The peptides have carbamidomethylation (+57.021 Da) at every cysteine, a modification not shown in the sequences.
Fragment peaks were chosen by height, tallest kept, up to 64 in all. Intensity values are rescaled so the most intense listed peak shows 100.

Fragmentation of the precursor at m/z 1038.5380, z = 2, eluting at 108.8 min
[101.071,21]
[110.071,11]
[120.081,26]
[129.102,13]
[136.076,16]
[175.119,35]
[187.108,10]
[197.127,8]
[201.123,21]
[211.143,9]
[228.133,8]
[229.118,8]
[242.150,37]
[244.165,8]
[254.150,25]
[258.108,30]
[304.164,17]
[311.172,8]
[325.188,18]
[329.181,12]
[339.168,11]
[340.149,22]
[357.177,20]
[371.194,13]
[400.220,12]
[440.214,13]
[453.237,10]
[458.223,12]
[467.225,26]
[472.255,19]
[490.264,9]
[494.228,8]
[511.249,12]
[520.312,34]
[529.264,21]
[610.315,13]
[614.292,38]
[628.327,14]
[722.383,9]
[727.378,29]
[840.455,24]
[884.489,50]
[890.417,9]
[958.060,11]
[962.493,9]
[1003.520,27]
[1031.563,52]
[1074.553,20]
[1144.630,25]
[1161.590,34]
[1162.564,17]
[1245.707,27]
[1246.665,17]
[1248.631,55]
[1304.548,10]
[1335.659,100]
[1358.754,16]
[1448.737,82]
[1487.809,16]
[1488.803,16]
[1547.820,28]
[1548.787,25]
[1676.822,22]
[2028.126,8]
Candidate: ASLQEVLSSSAYLLFYER (99%)
Elemental formula: C95H146N22O30 | Calculated mass: 2075.0575 Da | Matched intensity: 63% | Source protein: Ubiquitin carboxyl-terminal hydrolase 30 (USP30, Q70CQ3) | Organism: Homo sapiens | Order taken from the database: A1-Q4
Assignments: 175.119 (y1); 304.164 (y2); 467.225 (y3); 614.292 (y4); 727.378 (y5); 840.455 (y6); 1003.520 (y7); 1074.553 (y8); 1161.590 (y9); 1248.631 (y10); 1335.659 (y11); 1448.737 (y12); 1547.820 (y13); 1676.822 (y14); 400.220 (b4); 529.264 (b5); 628.327 (b6); 254.150 (b3-H2O); 511.249 (b5-H2O); 610.315 (b6-H2O); 244.165 (a3); 201.123 (int SL); 229.118 (int EV); 242.150 (int LQ); 258.108 (int QE); 311.172 (int SLQ-H2O); 329.181 (int SLQ); 339.168 (int QEV-H2O); 357.177 (int QEV); 371.194 (int LQE); 458.223 (int SLQE); 101.071 (imm(Q)); 120.081 (imm(F)); 136.076 (imm(Y))

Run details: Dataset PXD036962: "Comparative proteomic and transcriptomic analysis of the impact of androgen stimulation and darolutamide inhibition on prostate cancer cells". This sample is of Homo sapiens origin. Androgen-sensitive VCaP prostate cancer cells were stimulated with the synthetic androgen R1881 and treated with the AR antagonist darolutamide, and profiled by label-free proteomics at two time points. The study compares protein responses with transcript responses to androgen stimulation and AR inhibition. Recorded for this sample: strain: VCaP; material: prostate cancer cell line. Digest: trypsin. Fragmentation: HCD; instrument: Q Exactive Plus.